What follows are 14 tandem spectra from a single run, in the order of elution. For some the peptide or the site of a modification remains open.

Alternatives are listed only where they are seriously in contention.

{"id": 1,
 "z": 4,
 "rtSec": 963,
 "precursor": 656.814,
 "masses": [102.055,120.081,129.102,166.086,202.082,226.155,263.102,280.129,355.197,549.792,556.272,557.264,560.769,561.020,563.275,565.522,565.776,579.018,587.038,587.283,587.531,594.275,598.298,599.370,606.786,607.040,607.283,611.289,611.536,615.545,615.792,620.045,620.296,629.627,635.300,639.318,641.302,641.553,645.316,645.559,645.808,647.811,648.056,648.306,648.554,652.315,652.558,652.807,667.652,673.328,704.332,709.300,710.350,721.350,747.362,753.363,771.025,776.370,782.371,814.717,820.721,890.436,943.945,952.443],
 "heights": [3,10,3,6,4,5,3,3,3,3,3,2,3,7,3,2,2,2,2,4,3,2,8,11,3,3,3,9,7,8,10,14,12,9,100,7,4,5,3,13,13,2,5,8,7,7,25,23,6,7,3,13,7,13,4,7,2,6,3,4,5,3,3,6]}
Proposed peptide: GHNREDSTRNRNIHTDPKESNF
Estimated confidence: good
Cleavages seen: 9 of 21
Precursor neutral mass: 2623.227 Da
Matched peaks: 102.055 imm E, 120.081 imm F, 166.086 y1, 202.082 int(SN), 226.155 int(PK), 263.102 y2-NH3, 280.129 y2, 355.197 int(PKE), 556.272 int(PKESN), 563.275 b14^3+, 594.275 b5, 635.300 b16^3+, 639.318 y16^3+, 652.315 precursor-H2O^4+, 652.558 precursor-NH3^4+, 652.807 precursor-NH3^4+ 13C, 667.652 b17^3+, 704.332 y6-NH3, 709.300 b6, 710.350 b18^3+, 721.350 y6, 753.363 b19^3+, 782.371 b20^3+, 952.443 b16^2+

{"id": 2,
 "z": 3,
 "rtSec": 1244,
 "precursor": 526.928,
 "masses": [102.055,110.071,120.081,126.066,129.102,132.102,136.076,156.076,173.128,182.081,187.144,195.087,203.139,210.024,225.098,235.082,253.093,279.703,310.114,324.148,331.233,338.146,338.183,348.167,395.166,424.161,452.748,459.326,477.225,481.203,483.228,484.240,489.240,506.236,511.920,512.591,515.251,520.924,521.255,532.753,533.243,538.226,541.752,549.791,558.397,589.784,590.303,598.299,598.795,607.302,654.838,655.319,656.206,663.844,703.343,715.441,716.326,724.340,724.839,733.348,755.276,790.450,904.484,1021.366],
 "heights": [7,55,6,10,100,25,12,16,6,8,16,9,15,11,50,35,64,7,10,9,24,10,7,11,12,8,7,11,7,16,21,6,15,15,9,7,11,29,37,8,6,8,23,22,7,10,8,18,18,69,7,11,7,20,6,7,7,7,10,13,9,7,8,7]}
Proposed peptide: no reliable match
Precursor neutral mass: 1577.762 Da

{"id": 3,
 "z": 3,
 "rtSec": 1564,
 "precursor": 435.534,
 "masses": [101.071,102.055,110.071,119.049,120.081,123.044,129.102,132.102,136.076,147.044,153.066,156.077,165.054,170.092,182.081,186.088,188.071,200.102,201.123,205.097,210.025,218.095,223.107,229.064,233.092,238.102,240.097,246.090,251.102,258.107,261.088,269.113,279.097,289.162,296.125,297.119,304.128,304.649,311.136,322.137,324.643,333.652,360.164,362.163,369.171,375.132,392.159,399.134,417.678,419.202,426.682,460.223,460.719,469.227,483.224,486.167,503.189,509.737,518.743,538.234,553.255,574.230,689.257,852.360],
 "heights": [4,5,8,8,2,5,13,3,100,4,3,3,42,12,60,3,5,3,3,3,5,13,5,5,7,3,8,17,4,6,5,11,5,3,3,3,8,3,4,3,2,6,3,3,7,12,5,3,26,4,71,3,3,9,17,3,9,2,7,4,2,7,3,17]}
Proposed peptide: EDRHQADIASY
Estimated confidence: firm
Cleavages seen: 7 of 10
Precursor neutral mass: 1303.580 Da
Matched peaks: 101.071 imm Q, 102.055 a1, 110.071 imm H, 136.076 imm Y, 182.081 y1, 200.102 int(QA), 251.102 y2-H2O, 269.113 y2, 322.137 y3-H2O, 324.643 b5-H2O^2+, 333.652 b5^2+, 360.164 b6-H2O^2+, 369.171 b6^2+, 417.678 b7-H2O^2+, 426.682 b7^2+, 483.224 b8^2+, 509.737 b9-H2O^2+, 518.743 b9^2+, 538.234 b4, 553.255 b10-H2O^2+, 852.360 b7

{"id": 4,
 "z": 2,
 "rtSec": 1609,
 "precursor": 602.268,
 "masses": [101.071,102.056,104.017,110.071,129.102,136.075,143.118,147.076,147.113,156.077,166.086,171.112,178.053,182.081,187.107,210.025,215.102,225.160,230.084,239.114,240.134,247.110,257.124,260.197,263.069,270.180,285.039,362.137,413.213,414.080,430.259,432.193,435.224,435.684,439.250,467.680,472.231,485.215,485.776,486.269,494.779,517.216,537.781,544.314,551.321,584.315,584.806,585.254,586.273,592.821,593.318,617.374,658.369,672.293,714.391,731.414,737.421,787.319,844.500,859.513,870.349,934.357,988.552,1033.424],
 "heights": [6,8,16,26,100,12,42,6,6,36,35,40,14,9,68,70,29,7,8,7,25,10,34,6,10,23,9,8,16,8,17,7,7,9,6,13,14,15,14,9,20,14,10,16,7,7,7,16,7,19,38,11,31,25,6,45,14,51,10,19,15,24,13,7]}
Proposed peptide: no confident match
Precursor neutral mass: 1202.521 Da

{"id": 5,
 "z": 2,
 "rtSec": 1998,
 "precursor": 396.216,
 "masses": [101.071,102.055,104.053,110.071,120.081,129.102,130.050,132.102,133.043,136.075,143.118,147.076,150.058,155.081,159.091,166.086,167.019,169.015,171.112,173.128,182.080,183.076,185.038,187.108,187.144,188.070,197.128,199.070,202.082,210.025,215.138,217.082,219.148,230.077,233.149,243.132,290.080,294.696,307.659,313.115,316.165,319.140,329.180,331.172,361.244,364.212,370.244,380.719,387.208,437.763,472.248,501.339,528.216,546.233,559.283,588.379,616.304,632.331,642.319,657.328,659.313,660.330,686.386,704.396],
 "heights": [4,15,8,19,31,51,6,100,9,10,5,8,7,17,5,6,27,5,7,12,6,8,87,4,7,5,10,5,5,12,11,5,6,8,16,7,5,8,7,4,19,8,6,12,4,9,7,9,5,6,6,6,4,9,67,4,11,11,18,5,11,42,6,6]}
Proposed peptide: SSRLDTL
Estimated confidence: fair
Precursor neutral mass: 790.417 Da
Matched peaks: 132.102 y1, 147.076 a2, 215.138 y2-H2O, 233.149 y2, 331.172 b3, 387.208 precursor-H2O^2+, 472.248 int(SRLD), 559.283 b5, 632.331 a6, 642.319 b6-H2O, 660.330 b6, 686.386 y6-H2O, 704.396 y6

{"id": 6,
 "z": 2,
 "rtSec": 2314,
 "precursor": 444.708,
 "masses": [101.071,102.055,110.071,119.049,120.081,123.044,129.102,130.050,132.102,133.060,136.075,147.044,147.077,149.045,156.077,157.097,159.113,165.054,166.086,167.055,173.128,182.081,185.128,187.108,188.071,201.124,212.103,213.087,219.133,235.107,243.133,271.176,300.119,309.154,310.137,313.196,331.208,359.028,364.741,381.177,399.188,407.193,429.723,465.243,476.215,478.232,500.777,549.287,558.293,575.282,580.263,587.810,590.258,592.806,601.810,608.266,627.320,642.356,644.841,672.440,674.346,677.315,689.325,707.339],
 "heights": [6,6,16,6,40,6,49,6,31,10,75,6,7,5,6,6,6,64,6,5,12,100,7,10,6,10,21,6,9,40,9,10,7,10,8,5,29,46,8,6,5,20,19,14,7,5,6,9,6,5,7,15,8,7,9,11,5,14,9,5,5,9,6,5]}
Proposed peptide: GGPPPDSVY
Estimated confidence: good
Cleavages seen: 4 of 8
Precursor neutral mass: 887.401 Da
Matched peaks: 136.075 imm Y, 182.081 y1, 212.103 b3, 300.119 int(PDS), 309.154 b4, 310.137 int(PPD), 399.188 int(PDSV), 407.193 int(PPPD), 580.263 y5, 590.258 b7-H2O, 608.266 b7, 677.315 y6, 689.325 b8-H2O, 707.339 b8

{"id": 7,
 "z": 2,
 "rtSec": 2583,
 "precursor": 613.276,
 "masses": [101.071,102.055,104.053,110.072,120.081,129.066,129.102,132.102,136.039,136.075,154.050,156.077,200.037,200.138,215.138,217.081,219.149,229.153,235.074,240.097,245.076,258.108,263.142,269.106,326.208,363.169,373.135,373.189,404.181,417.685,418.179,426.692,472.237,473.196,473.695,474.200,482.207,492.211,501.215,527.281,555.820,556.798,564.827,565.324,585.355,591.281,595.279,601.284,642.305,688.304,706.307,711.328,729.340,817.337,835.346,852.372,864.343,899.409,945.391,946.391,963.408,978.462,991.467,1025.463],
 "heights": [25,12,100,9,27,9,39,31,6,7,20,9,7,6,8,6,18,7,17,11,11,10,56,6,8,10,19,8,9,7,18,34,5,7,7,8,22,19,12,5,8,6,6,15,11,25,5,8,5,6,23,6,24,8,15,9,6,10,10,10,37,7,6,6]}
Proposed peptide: no peptide assigned
Precursor neutral mass: 1224.537 Da

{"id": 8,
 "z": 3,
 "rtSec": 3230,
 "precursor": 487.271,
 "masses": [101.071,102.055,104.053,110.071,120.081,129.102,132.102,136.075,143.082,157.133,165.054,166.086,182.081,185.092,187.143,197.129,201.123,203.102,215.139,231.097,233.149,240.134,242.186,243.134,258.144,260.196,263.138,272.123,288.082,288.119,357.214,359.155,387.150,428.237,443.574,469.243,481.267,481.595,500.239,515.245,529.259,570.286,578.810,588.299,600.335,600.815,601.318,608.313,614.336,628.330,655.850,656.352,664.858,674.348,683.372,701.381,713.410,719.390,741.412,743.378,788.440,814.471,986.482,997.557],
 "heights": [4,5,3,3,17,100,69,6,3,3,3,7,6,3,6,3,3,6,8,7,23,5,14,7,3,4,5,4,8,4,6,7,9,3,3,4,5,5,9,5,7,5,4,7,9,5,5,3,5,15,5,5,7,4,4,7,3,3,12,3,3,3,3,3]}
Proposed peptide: LKDGDVIKTEGATL
Estimated confidence: firm
Cleavages seen: 8 of 13
Precursor neutral mass: 1458.791 Da
Matched peaks: 102.055 imm E, 132.102 y1, 215.139 y2-H2O, 233.149 y2, 242.186 b2, 272.123 int(GDV), 288.082 int(DGD), 288.119 int(TEG), 357.214 b3, 359.155 int(TEGA), 387.150 int(DGDV), 481.267 precursor-H2O^3+, 481.595 precursor-NH3^3+, 529.259 b5, 578.810 b11^2+, 600.335 a6, 600.815 y12-H2O^2+, 601.318 y12-H2O^2+ 13C, 614.336 b12^2+, 628.330 b6, 655.850 b13-H2O^2+, 656.352 b13-NH3^2+, 664.858 b13^2+, 701.381 y7-H2O, 719.390 y7, 741.412 b7, 814.471 y8-H2O

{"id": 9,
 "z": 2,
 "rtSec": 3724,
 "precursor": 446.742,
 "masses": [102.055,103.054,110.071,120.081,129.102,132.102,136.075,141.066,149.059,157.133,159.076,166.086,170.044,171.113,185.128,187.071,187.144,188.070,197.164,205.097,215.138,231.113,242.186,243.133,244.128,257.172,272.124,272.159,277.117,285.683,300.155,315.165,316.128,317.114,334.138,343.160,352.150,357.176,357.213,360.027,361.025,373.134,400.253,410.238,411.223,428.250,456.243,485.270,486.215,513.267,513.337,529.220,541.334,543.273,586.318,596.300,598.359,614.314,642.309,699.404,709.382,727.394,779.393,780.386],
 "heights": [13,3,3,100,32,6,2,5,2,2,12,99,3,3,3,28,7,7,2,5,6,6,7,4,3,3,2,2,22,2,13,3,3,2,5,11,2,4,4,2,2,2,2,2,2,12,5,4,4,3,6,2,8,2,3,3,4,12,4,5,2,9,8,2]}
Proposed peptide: LKDAIGEF
Estimated confidence: good
Cleavages seen: 7 of 7
Precursor neutral mass: 891.469 Da
Matched peaks: 102.055 imm E, 120.081 imm F, 157.133 int(AI-CO), 159.076 int(DA-CO), 166.086 y1, 171.113 int(IG), 185.128 int(AI), 187.071 int(DA), 242.186 b2, 244.128 int(KD), 277.117 y2-H2O, 300.155 int(DAI), 315.165 int(KDA), 334.138 y3-H2O, 352.150 y3, 357.176 int(DAIG), 357.213 b3, 400.253 a4, 410.238 b4-H2O, 411.223 b4-NH3, 428.250 b4, 513.337 a5, 541.334 b5, 598.359 b6, 699.404 a7, 709.382 b7-H2O, 727.394 b7, 779.393 y7

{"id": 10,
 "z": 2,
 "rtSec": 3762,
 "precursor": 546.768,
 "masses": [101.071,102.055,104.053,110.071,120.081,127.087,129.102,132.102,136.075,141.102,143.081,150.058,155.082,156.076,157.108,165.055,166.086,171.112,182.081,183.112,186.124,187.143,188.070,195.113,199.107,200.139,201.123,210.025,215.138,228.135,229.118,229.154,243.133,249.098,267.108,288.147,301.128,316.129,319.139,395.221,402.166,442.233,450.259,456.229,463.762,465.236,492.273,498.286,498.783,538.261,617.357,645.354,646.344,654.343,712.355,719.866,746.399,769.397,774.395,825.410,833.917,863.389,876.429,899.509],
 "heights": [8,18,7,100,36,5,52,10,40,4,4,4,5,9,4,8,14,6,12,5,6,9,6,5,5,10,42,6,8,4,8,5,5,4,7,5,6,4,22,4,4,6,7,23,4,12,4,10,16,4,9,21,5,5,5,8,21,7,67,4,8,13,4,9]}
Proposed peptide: RMPLFEHY
Estimated confidence: good
Cleavages seen: 5 of 7
Precursor neutral mass: 1091.521 Da
Matched peaks: 102.055 imm E, 104.053 imm M, 110.071 imm H, 120.081 imm F, 136.075 imm Y, 182.081 y1, 249.098 int(EH-H2O), 267.108 int(EH), 288.147 b2, 301.128 y2-H2O, 319.139 y2, 456.229 b7^2+, 498.286 b4, 538.261 precursor-NH3^2+, 617.357 a5, 645.354 b5, 746.399 a6, 774.395 b6

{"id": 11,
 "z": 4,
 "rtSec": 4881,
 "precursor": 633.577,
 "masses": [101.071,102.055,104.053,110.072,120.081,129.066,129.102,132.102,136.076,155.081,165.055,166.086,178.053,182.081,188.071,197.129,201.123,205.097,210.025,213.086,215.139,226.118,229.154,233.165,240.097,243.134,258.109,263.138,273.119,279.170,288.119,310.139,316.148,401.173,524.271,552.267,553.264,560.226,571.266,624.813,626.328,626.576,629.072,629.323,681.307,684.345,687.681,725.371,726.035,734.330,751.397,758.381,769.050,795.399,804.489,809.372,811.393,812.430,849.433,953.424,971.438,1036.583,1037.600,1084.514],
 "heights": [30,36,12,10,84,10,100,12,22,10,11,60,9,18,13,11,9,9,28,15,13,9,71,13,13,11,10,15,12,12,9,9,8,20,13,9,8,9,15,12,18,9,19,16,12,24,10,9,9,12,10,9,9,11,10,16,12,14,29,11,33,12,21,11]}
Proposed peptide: no confident match
Precursor neutral mass: 2530.279 Da

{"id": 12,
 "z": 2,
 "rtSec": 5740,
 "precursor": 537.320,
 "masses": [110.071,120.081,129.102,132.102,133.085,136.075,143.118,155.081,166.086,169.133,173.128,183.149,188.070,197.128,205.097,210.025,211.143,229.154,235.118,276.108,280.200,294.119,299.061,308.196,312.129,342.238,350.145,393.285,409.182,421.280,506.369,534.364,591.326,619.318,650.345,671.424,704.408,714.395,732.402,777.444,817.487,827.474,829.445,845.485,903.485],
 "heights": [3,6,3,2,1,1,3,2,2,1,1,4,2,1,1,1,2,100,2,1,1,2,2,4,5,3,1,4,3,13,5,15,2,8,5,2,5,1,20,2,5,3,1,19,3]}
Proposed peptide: SSHPPLILPL
Estimated confidence: firm
Cleavages seen: 6 of 9
Precursor neutral mass: 1072.625 Da
Matched peaks: 110.071 imm H, 132.102 y1, 211.143 y2-H2O, 229.154 y2, 235.118 int(HP), 294.119 b3-H2O, 308.196 int(PPL), 312.129 b3, 342.238 y3, 409.182 b4, 421.280 int(PPLI), 534.364 int(PPLIL), 591.326 a6, 619.318 b6, 704.408 a7, 714.395 b7-H2O, 732.402 b7, 817.487 a8, 827.474 b8-H2O, 845.485 b8

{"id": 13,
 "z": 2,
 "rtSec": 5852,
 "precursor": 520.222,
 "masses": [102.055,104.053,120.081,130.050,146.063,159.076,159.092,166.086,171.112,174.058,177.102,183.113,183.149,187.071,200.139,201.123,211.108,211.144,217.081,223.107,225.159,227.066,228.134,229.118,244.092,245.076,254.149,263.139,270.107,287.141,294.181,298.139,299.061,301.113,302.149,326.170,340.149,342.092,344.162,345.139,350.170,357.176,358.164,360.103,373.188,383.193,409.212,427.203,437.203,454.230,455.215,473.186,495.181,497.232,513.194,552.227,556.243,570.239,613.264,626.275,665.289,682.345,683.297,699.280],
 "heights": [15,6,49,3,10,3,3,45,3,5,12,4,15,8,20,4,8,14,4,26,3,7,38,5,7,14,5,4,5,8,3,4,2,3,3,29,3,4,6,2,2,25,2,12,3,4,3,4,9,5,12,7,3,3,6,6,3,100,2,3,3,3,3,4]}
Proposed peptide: [Acetyl]-MLGTEGGEGF
Estimated confidence: fair
Precursor neutral mass: 1038.429 Da
Matched peaks: 102.055 imm E, 104.053 imm M, 120.081 imm F, 146.063 a1, 166.086 y1, 174.058 b1, 223.107 y2, 244.092 int(EGG), 287.141 b2, 301.113 int(GGEG), 344.162 b3, 345.139 int(GTEG), 427.203 b4-H2O, 556.243 b5-H2O, 613.264 b6-H2O

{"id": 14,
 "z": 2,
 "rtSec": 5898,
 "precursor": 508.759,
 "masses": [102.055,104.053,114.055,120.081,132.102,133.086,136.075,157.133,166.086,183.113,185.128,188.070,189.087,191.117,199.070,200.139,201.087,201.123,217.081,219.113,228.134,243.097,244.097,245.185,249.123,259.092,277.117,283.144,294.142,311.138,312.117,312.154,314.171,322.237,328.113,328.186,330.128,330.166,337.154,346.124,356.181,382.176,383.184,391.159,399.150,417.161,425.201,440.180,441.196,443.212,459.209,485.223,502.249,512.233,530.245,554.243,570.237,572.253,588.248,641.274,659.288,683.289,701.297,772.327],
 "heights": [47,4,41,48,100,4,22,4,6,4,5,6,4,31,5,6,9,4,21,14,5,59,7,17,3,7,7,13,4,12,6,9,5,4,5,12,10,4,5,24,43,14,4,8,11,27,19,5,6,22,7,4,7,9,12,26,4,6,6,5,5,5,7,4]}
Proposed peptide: [Acetyl]-AELSEEALL
Estimated confidence: firm
Cleavages seen: 8 of 8
Precursor neutral mass: 1015.503 Da
Matched peaks: 102.055 imm E, 114.055 b1, 132.102 y1, 157.133 int(AL-CO), 183.113 int(LS-H2O), 185.128 int(AL), 189.087 int(SE-CO), 199.070 int(SE-H2O), 201.087 int(EA), 201.123 int(LS), 217.081 int(SE), 243.097 b2, 245.185 y2, 259.092 int(EE), 312.117 int(EEA-H2O), 312.154 int(ELS-H2O), 314.171 int(EAL), 328.113 int(SEE-H2O), 328.186 a3, 330.128 int(EEA), 330.166 int(ELS), 346.124 int(SEE), 356.181 b3, 417.161 int(SEEA), 425.201 b4-H2O, 443.212 b4, 459.209 int(ELSE), 554.243 b5-H2O, 572.253 b5, 683.289 b6-H2O, 701.297 b6, 772.327 b7

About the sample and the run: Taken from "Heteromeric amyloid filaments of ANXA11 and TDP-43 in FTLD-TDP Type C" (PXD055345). Source species: Homo sapiens. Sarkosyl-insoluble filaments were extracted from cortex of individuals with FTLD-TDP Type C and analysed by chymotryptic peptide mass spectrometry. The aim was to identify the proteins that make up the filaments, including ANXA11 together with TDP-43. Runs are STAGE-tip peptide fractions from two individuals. Recorded for this sample: material: prefrontal cortex, sarkosyl-insoluble filament extract; clinical group: FTLD-TDP type C; extract: sarkosyl-insoluble, chymotrypsin digest; fraction: 1. Protein cleavage by chymotrypsin. The instrument in this experiment was Q Exactive Plus; ions were fragmented by HCD.